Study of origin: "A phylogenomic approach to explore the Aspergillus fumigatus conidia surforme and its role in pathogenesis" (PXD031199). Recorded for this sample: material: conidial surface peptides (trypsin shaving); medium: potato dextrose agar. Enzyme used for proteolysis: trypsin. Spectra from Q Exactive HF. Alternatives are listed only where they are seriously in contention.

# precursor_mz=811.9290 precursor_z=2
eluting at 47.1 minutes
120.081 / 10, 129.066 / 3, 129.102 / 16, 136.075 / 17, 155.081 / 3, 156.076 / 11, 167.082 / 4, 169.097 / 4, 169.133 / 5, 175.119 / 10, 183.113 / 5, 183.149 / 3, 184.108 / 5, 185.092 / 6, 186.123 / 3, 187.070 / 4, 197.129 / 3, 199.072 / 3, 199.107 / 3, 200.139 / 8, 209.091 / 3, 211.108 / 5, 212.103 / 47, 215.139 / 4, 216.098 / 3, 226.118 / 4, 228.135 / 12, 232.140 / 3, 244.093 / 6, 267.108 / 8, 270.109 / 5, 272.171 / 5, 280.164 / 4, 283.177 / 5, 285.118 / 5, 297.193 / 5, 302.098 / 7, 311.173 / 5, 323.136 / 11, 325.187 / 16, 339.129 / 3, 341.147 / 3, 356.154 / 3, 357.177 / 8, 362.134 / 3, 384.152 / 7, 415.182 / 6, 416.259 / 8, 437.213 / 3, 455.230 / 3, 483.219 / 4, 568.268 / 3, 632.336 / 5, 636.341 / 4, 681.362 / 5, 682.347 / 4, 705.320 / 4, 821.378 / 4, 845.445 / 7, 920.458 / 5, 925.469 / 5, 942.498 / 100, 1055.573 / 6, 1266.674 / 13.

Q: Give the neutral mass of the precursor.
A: 1621.843 Da [(m/z − 1.00728) × 2].

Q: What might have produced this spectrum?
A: {"LNEPNIPGGVSEAGLR": 0.99}

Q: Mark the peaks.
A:
175.12 y1
200.14 a2
211.11 b2-17
212.10 int PGG
228.14 b2
311.17 int PGGV
323.14 int NEP-18
325.19 int PNI
341.15 int NEP
357.18 b3
416.26 y4
568.27 b5
632.34 y6
681.36 b6
845.45 y9
925.47 y10-17
942.50 y10
1055.57 y11
1266.67 y13

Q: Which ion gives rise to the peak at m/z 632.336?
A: m/z 632.336 is y6: the last 6 residues (SEAGLR), charge 1+.

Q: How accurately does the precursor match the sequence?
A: The calculated m/z is 811.9285, so the error is +0.7 ppm.

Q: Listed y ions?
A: y1, y4, y6, y9, y10, y11 and y13.